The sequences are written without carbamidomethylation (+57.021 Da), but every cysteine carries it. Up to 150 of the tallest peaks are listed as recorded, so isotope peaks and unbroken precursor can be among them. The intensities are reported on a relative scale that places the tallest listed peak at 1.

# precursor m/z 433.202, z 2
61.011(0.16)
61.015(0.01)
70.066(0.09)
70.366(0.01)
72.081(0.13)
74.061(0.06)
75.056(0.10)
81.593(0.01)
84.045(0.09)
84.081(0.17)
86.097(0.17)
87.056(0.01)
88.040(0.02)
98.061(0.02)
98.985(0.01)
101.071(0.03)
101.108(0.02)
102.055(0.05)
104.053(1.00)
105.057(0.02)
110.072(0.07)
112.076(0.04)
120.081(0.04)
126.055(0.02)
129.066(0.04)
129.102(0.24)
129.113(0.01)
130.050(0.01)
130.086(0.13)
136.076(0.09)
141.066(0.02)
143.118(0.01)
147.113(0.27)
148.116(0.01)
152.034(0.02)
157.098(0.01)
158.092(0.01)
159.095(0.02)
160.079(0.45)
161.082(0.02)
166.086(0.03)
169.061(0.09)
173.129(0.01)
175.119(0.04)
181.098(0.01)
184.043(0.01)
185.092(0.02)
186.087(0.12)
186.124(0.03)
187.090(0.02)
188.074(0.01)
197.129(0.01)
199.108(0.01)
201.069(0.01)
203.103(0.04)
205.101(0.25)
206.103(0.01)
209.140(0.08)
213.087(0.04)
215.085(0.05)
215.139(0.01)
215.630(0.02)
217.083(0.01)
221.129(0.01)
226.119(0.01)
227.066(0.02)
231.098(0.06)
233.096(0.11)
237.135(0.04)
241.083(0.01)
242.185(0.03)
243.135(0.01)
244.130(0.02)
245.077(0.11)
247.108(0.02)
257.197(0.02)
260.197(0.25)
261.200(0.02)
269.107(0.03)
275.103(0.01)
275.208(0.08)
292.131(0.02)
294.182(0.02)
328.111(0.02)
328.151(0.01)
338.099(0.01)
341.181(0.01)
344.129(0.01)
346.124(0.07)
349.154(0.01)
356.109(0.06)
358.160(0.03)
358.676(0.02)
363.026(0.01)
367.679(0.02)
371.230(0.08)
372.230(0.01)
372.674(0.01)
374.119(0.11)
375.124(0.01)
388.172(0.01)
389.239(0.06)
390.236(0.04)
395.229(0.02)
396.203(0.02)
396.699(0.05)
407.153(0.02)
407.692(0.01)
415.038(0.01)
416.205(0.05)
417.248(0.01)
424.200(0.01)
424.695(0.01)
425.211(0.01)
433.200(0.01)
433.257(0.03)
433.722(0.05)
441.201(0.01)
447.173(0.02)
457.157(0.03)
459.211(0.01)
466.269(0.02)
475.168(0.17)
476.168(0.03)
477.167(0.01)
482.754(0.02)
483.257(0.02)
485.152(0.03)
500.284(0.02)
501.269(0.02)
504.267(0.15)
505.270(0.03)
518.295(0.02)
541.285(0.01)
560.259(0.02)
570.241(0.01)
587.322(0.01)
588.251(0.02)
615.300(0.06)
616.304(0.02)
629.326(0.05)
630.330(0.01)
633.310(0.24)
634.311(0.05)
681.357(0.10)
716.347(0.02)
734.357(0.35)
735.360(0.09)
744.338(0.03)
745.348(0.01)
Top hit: MTEDEIK
Estimated probability: 99%
PTMs: none | Molecular formula: C35H60N8O15S | Calculated mass: 864.3899 Da | Matched intensity: 61% | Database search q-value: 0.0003 | From protein: Porin (PBR_0518, D8DYZ0)
Peak identities: 104.053 (imm M) | 734.357 (y(6)) | 147.113 (y(1)) | 205.101 (a(2)) | 260.197 (y(2)) | 633.310 (y(5)) | 129.102 (y(1)-H2O) | 84.081 (imm K-NH3) | 86.097 (imm L/I) | 475.168 (TEDE internal) | 504.267 (y(4)) | 130.086 (y(1)-NH3) | 374.119 (EDE internal) | 245.077 (ED internal) | 233.096 (b(2)) | 84.045 (imm E-H2O) | 735.360 (y(6) iso1) | 371.230 (y(3)-H2O) | 346.124 (TED internal) | 74.061 (imm T) | 231.098 (TE internal) | 356.109 (EDE-H2O internal) | 389.239 (y(3)) | 615.300 (y(5)-H2O) | 102.055 (imm E) | 634.311 (y(5) iso1) | 215.085 (b(2)-H2O) | 213.087 (TE-H2O internal) | 203.103 (TE-CO internal) | 358.160 (DEI internal) | 505.270 (y(4) iso1) | 242.185 (y(2)-H2O) | 476.168 (TEDE internal iso1) | 105.057 (imm M iso1) | 328.111 (TED-H2O internal) | 261.200 (y(2) iso1) | 358.676 (y(6)-H2O++) | 227.066 (ED-H2O internal) | 716.347 (y(6)-H2O) | 367.679 (y(6)++) | 616.304 (y(5)-H2O iso1) | 88.040 (imm D) | 101.108 (imm K) | 344.129 (b(3)-H2O) | 215.139 (EI-CO internal) | 424.200 (precursor-H2O++) | 372.230 (y(3)-H2O iso1) | 243.135 (EI internal) | 206.103 (a(2) iso1) | 148.116 (y(1) iso1) | 433.200 (precursor++) | 375.124 (EDE internal iso1) | 217.083 (ED-CO internal)

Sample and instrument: Organism(s): Segatella baroniae B14. Experimental condition: strain: B14; material: cells; medium: M2-B. The digesting enzyme was trypsin. Instrument used: Q Exactive HF. Fragmentation used: HCD.